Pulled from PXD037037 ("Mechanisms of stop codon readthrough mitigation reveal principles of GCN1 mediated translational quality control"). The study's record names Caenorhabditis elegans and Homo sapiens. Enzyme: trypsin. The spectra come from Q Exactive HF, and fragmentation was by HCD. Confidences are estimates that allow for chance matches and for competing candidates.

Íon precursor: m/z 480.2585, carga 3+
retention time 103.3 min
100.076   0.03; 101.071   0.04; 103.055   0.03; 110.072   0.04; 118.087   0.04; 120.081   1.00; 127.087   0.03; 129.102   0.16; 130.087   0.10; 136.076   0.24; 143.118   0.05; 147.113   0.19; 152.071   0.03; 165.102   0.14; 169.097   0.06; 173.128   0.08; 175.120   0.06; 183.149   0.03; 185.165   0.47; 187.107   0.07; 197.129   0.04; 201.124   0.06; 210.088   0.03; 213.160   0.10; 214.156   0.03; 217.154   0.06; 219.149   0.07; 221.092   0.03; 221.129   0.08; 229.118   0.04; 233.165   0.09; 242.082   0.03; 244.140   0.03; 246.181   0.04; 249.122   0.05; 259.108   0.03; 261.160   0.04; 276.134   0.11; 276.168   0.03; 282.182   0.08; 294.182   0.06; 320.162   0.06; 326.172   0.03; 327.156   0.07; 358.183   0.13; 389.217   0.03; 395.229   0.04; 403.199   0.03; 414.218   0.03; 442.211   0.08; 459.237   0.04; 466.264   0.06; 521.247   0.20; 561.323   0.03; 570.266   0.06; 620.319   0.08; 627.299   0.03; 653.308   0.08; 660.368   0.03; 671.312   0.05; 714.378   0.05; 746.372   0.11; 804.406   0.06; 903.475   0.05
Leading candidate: FQIFVDQK[Carboxymethyl]EVK (prob. 75%)
Observed mass: 1437.754 Da
Explained peaks:
ion	m/z
Q immonium	101.071
F immonium	120.081
y1-H2O	129.102
y1-NH3	130.087
y1	147.113
y2	246.181
b2-NH3	259.108
b2	276.134
b3	389.217
y4	561.323
y6	804.406
y7	903.475